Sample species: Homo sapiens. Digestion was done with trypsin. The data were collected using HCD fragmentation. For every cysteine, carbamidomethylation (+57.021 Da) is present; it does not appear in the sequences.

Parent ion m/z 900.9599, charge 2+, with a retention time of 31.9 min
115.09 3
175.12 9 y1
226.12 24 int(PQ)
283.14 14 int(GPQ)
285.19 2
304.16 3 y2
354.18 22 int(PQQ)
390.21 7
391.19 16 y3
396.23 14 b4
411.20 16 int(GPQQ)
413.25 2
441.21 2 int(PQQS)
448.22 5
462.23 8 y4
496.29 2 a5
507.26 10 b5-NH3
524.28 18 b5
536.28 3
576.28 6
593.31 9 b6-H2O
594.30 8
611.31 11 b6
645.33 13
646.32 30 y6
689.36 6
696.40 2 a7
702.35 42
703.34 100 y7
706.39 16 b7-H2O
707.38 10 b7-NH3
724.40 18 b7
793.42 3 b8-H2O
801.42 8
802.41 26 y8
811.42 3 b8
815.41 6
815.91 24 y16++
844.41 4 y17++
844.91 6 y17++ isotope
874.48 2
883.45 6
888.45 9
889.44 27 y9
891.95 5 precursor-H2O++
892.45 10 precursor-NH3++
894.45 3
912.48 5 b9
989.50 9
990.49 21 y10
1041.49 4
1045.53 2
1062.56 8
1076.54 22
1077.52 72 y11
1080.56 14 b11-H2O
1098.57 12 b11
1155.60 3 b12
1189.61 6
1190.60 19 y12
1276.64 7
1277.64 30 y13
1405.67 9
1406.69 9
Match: IGPQQSISTSVGPSASQ[Deamidated]R
Match confidence: 0.99
Precursor error: +2.2 ppm; Intensity explained: 76%; Bonds covered: 15 of 17; Protein match: Ras-related protein Rab-2B (RAB2B, Q8WUD1); Position in protein: 187-204; Precursor neutral mass: 1799.905 Da